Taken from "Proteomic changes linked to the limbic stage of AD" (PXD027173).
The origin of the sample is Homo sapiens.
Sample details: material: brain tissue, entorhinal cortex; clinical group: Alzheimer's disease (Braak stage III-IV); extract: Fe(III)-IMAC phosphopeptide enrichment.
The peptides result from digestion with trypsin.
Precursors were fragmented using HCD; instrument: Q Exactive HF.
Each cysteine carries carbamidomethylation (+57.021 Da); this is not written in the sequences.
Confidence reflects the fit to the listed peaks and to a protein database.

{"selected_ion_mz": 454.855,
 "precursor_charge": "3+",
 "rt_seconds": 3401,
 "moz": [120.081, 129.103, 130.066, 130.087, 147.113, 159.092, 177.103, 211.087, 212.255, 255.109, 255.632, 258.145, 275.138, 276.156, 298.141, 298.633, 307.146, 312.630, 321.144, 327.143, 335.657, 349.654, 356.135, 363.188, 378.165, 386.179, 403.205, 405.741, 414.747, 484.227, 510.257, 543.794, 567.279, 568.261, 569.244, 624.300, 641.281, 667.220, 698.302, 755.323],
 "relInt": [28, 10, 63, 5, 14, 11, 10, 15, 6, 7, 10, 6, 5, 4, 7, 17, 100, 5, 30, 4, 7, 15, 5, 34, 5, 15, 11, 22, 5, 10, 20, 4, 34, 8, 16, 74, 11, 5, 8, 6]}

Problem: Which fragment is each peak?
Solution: 147.113 y1 +K, 276.156 y2 +E, 363.188 y3 +S, 510.257 y4 +F, 255.632 y4++, 567.279 y5 +G, 624.300 y6 +G, 386.179 b3 +DRN, 129.103 y1-H2O, 130.087 y1-NH3, 258.145 y2-H2O, 275.138 y5-H2O++, 255.109 b2-NH3, 641.281 b5-H3PO4, 321.144 b5-H3PO4++, 698.302 b6-H3PO4, 349.654 b6-H3PO4++, 755.323 b7-H3PO4, 378.165 b7-H3PO4++, 120.081 immonium F, 159.092 immonium W

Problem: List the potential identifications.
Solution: DRNS[Phospho]WGGFSEK, very high, 99%

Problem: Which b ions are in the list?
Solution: b3.